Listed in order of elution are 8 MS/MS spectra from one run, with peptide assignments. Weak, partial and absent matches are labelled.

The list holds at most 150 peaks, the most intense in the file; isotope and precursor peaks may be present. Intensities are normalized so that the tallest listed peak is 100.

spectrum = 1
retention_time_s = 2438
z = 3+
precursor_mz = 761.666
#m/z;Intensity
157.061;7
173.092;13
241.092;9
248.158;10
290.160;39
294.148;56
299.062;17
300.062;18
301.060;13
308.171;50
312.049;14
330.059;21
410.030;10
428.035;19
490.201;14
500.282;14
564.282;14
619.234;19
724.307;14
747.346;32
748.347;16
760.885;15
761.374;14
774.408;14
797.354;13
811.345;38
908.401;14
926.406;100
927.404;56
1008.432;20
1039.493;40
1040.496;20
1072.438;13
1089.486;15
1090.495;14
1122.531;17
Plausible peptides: {"GIHPNYDEITATC[Carbamidomethyl]SC[Carbamidomethyl]GNVM[Oxidation]K": "90%"}
Mods: carbamidomethylation on C13, carbamidomethylation on C15 and oxidation on M19
Elemental formula: C93H147N27O34S3
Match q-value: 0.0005
From protein: Large ribosomal subunit protein bL31 (rpmE, A6TGC6)
Precursor neutral mass: 2281.976 Da
Fragment annotation: 926.406 [b8]; 294.148 [y2]; 927.404 [b8 13C]; 308.171 [b3]; 1039.493 [b9]; 290.160 [b3-H2O]; 811.345 [y7]; 747.346 [y7-CH4SO]; 1040.496 [b9 13C]; 619.234 [PNYDE internal]; 1122.531 [b10-H2O]; 748.347 [y7-CH4SO 13C]; 564.282 [y5]; 500.282 [y5-CH4SO]; 724.307 [y6]; 908.401 [b8-H2O]; 1072.438 [y9]; 797.354 [b7]; 173.092 [TA internal]

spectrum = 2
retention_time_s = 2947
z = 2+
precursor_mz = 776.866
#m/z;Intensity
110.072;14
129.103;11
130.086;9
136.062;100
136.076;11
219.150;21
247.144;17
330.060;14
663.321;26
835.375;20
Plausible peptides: {"FVIGGPM[Oxidation]GDC[Carbamidomethyl]GLTGR": "60%"}
Precursor neutral mass: 1551.717 Da
Fragment annotation: 663.321 [y6]; 219.150 [a2]; 835.375 [y8]; 247.144 [b2]

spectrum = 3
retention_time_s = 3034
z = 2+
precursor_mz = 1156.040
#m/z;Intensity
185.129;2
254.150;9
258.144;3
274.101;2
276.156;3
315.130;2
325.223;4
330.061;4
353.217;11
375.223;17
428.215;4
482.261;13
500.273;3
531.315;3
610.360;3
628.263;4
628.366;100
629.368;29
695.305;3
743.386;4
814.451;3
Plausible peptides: {"IAAGDTSNLGDTS[Phospho]TLADPGVVEK": "25%", "IAAGDTSNLGDTST[Phospho]LADPGVVEK": "20%", "IAAGDTS[Phospho]NLGDTSTLADPGVVEK": "15%", "IAAGDTSNLGDT[Phospho]STLADPGVVEK": "15%"}
Precursor neutral mass: 2310.065 Da
Fragment annotation (top candidate): 628.366 [y6]; 629.368 [y6 13C]; 375.223 [y3]; 482.261 [PGVVE internal]; 353.217 [PGVV internal]; 254.150 [PGV internal]; 428.215 [b5]; 610.360 [y6-H2O]; 276.156 [y2]; 258.144 [y2-H2O]; 531.315 [y5]; 315.130 [AAGD internal]; 185.129 [b2]

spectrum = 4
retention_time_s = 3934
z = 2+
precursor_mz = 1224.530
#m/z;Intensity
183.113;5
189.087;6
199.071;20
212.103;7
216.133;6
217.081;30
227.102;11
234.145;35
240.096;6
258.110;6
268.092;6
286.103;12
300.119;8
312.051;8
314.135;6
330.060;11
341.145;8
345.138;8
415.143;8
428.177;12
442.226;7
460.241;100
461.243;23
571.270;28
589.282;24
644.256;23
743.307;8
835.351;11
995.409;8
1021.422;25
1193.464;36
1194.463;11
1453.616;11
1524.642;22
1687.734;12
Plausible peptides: {"DTSEQTVYAFLGDGEMDEPESK": "90%"}
Mods: none
Elemental formula: C103H154N24O43S
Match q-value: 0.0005
Precursor neutral mass: 2447.045 Da
Fragment annotation: 460.241 [y4]; 1193.464 [y11]; 234.145 [y2]; 217.081 [b2]; 571.270 [y5-H2O]; 1021.422 [y9]; 589.282 [y5]; 461.243 [y4 13C]; 644.256 [b6-H2O]; 1524.642 [y14]; 199.071 [b2-H2O]; 286.103 [b3-H2O]; 1194.463 [y11 13C]; 835.351 [y7]; 227.102 [EP internal]; 1453.616 [y13]; 345.138 [SEQ internal]; 415.143 [b4-H2O]; 442.226 [y4-H2O]; 258.110 [EQ internal]; 240.096 [EQ-H2O internal]; 216.133 [y2-H2O]; 189.087 [a2]; 314.135 [PES internal]

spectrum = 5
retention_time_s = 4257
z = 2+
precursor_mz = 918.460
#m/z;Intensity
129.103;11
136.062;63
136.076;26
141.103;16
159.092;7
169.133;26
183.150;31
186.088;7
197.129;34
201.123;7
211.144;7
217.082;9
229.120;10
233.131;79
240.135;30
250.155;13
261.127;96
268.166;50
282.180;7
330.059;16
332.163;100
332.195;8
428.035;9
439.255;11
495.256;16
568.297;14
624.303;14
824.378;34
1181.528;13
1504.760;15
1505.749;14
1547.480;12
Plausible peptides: {"M[Oxidation]IAPILDEIAEEYQGK": "90%"}
Mods: oxidation on M1
Elemental formula: C81H130N18O28S
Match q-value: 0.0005
From protein: Thioredoxin (trxA, A0A5C2LKH3)
Precursor neutral mass: 1834.905 Da
Fragment annotation: 332.163 [b3]; 261.127 [b2]; 233.131 [a2]; 268.166 [b3-CH4SO]; 824.378 [y7]; 197.129 [b2-CH4SO]; 183.150 [PI-CO internal]; 136.076 [imm. Y]; 495.256 [y4]; 1504.760 [y13]; 568.297 [PILDE internal]; 624.303 [y5]; 1181.528 [y10]; 129.103 [y1-H2O]; 439.255 [PILD internal]; 229.120 [LD internal]; 332.195 [y3]; 282.180 [IAP internal]; 201.123 [LD-CO internal]; 211.144 [PI internal]; 186.088 [QG internal]

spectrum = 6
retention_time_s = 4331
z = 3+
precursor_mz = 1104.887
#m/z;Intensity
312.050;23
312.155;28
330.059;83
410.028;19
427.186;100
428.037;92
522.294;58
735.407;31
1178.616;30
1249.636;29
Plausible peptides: {"EIPVDDVALEQITHNNFQAGSEVANVFVEK": "60%"}
Precursor neutral mass: 3311.639 Da
Fragment annotation: 427.186 [PVDD internal]; 522.294 [y4]; 735.407 [y6]; 1178.616 [y11]; 1249.636 [y12]; 312.155 [PVD internal]

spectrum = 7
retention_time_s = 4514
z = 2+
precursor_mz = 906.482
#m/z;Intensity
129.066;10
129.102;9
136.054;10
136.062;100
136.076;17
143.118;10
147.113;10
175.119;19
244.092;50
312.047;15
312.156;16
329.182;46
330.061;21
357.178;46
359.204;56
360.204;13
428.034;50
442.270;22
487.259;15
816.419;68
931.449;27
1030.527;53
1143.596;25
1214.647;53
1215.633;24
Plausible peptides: {"GADLLQALVDSELQPSR": "99%"}
Mods: none
Elemental formula: C77H130N22O28
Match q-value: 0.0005
From protein: Tyrosine--tRNA ligase (tyrS, A6T9Y5)
Precursor neutral mass: 1810.949 Da
Fragment annotation: 816.419 [y7]; 359.204 [y3]; 1214.647 [y11]; 1030.527 [y9]; 244.092 [b3]; 357.178 [b4]; 329.182 [a4]; 931.449 [y8]; 1143.596 [y10]; 175.119 [y1]; 487.259 [y4]; 129.066 [b2]

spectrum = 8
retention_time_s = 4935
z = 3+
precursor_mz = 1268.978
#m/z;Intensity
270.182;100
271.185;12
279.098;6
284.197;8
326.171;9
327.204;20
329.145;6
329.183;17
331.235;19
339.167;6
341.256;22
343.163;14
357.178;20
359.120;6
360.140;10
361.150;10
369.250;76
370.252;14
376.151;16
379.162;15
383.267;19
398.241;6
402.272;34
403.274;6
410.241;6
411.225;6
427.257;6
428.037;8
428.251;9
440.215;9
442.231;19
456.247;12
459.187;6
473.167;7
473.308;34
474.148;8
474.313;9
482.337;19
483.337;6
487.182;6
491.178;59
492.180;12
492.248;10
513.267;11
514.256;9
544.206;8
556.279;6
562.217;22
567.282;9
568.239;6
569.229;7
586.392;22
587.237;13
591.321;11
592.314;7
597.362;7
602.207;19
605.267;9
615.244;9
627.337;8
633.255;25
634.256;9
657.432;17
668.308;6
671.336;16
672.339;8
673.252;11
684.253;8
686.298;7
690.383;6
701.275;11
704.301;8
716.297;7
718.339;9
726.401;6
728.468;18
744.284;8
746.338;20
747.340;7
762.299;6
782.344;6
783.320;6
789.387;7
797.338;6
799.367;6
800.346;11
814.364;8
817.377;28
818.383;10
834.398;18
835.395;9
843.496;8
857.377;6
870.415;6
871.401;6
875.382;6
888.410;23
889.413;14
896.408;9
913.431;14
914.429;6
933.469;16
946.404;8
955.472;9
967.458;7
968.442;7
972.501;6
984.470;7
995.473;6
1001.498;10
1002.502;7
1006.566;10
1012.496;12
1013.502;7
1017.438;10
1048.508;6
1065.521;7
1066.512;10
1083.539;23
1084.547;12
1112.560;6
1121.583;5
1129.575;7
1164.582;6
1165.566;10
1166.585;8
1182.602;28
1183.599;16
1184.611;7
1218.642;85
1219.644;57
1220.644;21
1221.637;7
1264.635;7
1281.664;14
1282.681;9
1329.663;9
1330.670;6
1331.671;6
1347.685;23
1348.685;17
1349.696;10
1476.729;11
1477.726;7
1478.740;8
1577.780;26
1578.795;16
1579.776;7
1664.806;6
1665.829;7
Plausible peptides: {"AVVVIDENDQVVYSQLVNEITEEPDYDAALAALKA": "99%"}
Mods: none
Elemental formula: C168H266N40O60
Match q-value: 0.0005
Precursor neutral mass: 3803.912 Da
Fragment annotation: 270.182 [b3]; 1218.642 [y12]; 369.250 [b4]; 491.178 [PDYD internal]; 1219.644 [y12 13C]; 402.272 [y4]; 473.308 [y5]; 1182.602 [b11]; 1577.780 [y15]; 633.255 [PDYDAA internal]; 1347.685 [y13]; 1083.539 [b10]; 341.256 [a4]; 586.392 [y6]; 562.217 [PDYDA internal]; 1220.644 [y12 13C2]; 357.178 [NEI internal]; 327.204 [QVV internal]; 331.235 [y3]; 442.231 [DQVV internal]; 482.337 [b5]; 728.468 [y8]; 1348.685 [y13 13C]; 329.183 [SQL internal]; 657.432 [y7]; 1578.795 [y15 13C]; 376.151 [PDY internal]; 1183.599 [b11 13C]; 379.162 [YSQ internal]; 343.163 [DQV internal]; 1281.664 [b12]; 370.252 [b4 13C]; 492.180 [PDYD internal 13C]; 271.185 [b3 13C]; 1084.547 [b10 13C]; 456.247 [LVNE internal]; 1476.729 [y14]; 1066.512 [b10-NH3]; 1165.566 [b11-NH3]; 1006.566 [y10]; 360.140 [TEE internal]; 1349.696 [y13 13C2]; 492.248 [YSQL internal]; 361.150 [YSQ-H2O internal]; 474.313 [y5 13C]; 955.472 [b9]; 634.256 [PDYDAA internal 13C]; 428.251 [SQLV internal]; 1329.663 [y13-H2O]; 474.148 [DEND internal]; 1478.740 [y14 13C2]; 843.496 [y9]; 597.362 [b6]; 1477.726 [y14 13C]; 789.387 [y15++]; 1264.635 [b12-NH3]; 1184.611 [b11 13C2]; 1221.637 [y12 13C3]; 1065.521 [b10-H2O]; 1164.582 [b11-H2O]; 487.182 [ENDQ internal]; 427.257 [VVID internal]; 279.098 [DY internal]; 726.401 [b7]; 483.337 [b5 13C]; 1331.671 [y13-H2O 13C2]; 403.274 [y4 13C]; 339.167 [NEI-H2O internal]; 1330.670 [y13-H2O 13C]; 359.120 [DEN internal]; 1121.583 [y11]

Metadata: The analysed material came from Klebsiella pneumoniae. Phosphoproteomics of bacteria using a phosphopeptide enrichment protocol designed to identify over 1000 phosphopeptides from a single bacterial sample, used to define serine/threonine phosphorylation motifs. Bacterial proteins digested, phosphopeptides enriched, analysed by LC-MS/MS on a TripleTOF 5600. Sample conditions: extract: phosphopeptide enrichment. Enzyme used for proteolysis: trypsin. The experiment used TripleTOF 5600 as its mass spectrometer.